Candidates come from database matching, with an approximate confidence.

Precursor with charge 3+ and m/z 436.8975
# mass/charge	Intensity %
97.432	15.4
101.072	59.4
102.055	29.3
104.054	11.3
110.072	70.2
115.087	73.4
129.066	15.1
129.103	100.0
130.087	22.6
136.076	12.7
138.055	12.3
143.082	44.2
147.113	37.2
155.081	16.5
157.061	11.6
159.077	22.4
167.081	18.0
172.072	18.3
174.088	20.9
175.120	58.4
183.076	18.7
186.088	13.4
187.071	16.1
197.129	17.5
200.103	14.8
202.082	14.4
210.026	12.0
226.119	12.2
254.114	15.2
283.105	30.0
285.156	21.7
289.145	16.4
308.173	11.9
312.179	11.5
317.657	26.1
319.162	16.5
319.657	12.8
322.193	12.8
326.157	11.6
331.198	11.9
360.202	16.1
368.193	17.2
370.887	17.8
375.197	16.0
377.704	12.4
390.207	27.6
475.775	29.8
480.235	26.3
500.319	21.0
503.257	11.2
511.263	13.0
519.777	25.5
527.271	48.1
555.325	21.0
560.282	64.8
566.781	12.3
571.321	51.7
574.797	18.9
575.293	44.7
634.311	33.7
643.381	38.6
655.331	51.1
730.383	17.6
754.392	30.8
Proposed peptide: AAQGNLVQHSQR
Reliability: 99%
Chemical formula: C53H89N21O18 | Theoretical neutral mass: 1307.6694 Da | Explained intensity: 39% | Precursor neutral mass: 1307.671 Da | Order taken from the database: G4-L6, S10-Q11
Assignments:
101.072 → imm(Q)
110.072 → imm(H)
115.087 → a2
143.082 → b2
175.120 → y1
254.114 → b3-17
285.156 → int. GNL
319.162 → y5-18(2+)
319.657 → y5-17(2+)
377.704 → y6(2+)
390.207 → y3
511.263 → y9-17(2+)
519.777 → y9(2+)
527.271 → y4
574.797 → y10-18(2+)
575.293 → y10-17(2+)
655.331 → y5
754.392 → y6

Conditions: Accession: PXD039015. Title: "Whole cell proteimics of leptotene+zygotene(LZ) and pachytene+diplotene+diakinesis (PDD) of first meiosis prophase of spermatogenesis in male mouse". Sampled organism(s): Mus musculus. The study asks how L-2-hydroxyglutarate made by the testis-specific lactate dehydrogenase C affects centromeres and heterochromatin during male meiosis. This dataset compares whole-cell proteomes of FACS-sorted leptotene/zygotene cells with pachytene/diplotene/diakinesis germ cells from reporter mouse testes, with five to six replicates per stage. Digestion was done with trypsin. MS2 spectra: HCD, acquired on Q Exactive Plus.